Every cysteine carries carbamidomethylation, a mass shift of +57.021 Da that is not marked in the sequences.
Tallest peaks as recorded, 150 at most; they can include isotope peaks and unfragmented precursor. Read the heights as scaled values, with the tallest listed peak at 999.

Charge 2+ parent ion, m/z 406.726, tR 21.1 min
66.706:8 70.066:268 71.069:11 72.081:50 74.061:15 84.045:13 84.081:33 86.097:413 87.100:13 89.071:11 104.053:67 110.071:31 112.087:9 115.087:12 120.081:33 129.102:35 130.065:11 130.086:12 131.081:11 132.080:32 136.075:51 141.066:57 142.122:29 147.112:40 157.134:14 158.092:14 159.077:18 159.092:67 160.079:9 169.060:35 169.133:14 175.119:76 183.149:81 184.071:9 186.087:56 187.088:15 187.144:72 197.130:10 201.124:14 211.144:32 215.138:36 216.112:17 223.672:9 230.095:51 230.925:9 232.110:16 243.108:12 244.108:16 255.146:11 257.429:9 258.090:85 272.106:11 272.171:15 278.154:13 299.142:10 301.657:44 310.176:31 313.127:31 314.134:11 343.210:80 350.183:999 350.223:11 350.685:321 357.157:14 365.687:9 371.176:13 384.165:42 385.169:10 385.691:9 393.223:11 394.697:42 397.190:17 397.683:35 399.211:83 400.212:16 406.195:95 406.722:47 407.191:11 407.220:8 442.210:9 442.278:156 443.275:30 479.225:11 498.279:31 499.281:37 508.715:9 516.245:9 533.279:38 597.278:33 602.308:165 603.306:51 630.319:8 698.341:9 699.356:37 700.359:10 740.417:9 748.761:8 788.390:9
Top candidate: LPCVAPR (high, 99%)
PTMs: only the fixed ones; Calculated mass: 811.4374 Da; Intensity explained: 63%; Protein's organism: Psylliodes chrysocephalus; Stretches of unproven order: none
Peak identities:
ion	m/z
y1	175.12
y2	272.17
y3	343.21
y4	442.28
y5	602.31
y5 2+	301.66
y6	699.36
y6 2+	350.18
b2	211.14
b3	371.18
y1-NH3	158.09
y2-NH3	255.15
a2	183.15
internal PC-CO	230.10
internal PC	258.09
internal PCV	357.16
imm(P)	70.07
imm(V)	72.08
imm(L/I)	86.10
imm(R-NH3)	112.09
imm(P) isotope	71.07
imm(L/I) isotope	87.10
y6 2+ isotope	350.69
y5 isotope	603.31
y6 isotope	700.36

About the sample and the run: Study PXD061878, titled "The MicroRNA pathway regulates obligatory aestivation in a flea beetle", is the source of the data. The sample was obtained from Psylliodes chrysocephalus. Experimental condition: material: whole body, adult females (pool of 4). Cleaved with trypsin. The fragmentation method was HCD, and the measurements were made on Q Exactive.